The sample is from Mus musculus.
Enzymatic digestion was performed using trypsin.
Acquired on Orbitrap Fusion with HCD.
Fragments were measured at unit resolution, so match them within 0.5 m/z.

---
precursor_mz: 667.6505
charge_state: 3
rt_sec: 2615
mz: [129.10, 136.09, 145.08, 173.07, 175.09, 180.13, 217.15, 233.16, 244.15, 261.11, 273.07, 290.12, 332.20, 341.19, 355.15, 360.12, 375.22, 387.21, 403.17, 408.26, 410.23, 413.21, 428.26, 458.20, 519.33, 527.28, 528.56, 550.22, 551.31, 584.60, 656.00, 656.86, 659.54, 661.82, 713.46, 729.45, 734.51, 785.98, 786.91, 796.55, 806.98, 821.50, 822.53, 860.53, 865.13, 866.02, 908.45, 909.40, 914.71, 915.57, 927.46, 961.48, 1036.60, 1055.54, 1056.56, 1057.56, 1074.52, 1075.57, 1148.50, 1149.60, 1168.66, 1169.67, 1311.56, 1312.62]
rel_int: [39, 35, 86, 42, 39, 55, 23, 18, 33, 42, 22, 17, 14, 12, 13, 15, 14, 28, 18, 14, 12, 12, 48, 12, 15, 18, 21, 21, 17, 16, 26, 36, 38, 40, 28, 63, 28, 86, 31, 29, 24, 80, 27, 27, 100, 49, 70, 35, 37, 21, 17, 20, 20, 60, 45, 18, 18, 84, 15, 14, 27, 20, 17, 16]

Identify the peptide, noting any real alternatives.
- SGQSALCDALFSSQSSKER (prob. 99%)

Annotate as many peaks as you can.
b2 (145.08), y1 (175.09), b3 (273.07), a4 (332.20), b4 (360.12), a5 (403.17), b5-18 (413.21), y4 (519.33), b6-17 (527.28), y9^2 (528.56), prec-18^3 (661.82), y13^2 (729.45), y6 (734.51), y14^2 (785.98), y7 or y15^2 (821.50), y16^2 (865.13), y8 (908.45), y8 isotope (909.40), y9 (1055.54), y9 isotope (1056.56), y10 (1168.66), y10 isotope (1169.67)

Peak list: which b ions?
b2, b3 and b4.

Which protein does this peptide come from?
E3 SUMO-protein ligase RanBP2 (Ranbp2, Q9ERU9), residues 380 to 398.